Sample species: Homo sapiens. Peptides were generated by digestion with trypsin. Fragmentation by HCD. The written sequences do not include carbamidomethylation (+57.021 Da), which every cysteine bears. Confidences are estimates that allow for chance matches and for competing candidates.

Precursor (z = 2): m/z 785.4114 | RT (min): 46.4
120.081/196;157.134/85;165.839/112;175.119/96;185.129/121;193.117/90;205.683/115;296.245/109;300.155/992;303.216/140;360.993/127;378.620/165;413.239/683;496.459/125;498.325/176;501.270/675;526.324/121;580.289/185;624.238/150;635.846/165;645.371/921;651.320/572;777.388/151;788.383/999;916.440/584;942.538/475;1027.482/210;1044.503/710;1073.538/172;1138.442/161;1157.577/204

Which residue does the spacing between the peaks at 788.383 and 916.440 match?
The match is glutamine (Q): gap 128.057, residue mass 128.059.

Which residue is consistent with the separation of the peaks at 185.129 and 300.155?
Spacing 115.026 -> aspartate (D), residue mass 115.027.

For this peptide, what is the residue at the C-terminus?
Arginine (R).

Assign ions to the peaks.
- a2, 157.134
- y1, 175.119
- b2, 185.129
- b3, 300.155
- b4, 413.239
- a5, 498.325
- b5, 526.324
- y4, 580.289
- y10 2+, 635.846
- y5, 651.320
- y6, 788.383
- y7, 916.440
- y8-NH3, 1027.482
- y8, 1044.503
- y9, 1157.577

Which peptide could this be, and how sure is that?
ALDLLQQHANQYR (confidence 0.99)

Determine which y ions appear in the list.
y1, y4, y5, y6, y7, y8, y9 and y10.

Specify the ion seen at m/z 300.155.
m/z 300.155 = b3; the first 3 residues (ALD), charge 1+.

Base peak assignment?
It is y6 at m/z 788.383: the last 6 residues (HANQYR), charge 1+.

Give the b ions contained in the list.
b2, b3, b4 and b5.